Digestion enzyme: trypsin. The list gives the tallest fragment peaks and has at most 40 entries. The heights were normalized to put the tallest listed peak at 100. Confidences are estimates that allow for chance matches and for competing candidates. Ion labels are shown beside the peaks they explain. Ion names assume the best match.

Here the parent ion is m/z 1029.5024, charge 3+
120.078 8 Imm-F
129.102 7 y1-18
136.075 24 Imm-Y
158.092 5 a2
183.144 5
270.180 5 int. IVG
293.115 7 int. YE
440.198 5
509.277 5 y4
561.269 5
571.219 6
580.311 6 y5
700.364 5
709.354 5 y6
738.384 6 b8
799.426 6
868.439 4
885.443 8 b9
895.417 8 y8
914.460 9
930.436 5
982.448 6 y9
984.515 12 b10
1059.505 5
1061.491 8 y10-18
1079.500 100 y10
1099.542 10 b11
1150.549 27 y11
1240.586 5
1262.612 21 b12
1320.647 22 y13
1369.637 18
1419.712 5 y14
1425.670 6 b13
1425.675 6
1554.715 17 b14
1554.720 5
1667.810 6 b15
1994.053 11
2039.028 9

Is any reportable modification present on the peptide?
No, none to report.

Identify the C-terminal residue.
K = lysine.

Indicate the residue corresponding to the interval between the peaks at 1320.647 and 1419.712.
The match is valine (V): gap 99.065, residue mass 99.068.

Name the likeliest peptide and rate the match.
1) NAPGGVELFVDYYEIVGLAPSGEEAFTNK (near certain)

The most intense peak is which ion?
Assignment for m/z 1079.500: y10, i.e. the last 10 residues (PSGEEAFTNK), charge 1+.

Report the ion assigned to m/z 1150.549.
m/z 1150.549 is due to y11, that is, the last 11 residues (APSGEEAFTNK), charge 1+.

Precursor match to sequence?
The error is -2.2 ppm relative to the theoretical m/z of 1029.5046.

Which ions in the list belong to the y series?
y4, y5, y6, y8, y9, y10, y11, y13 and y14.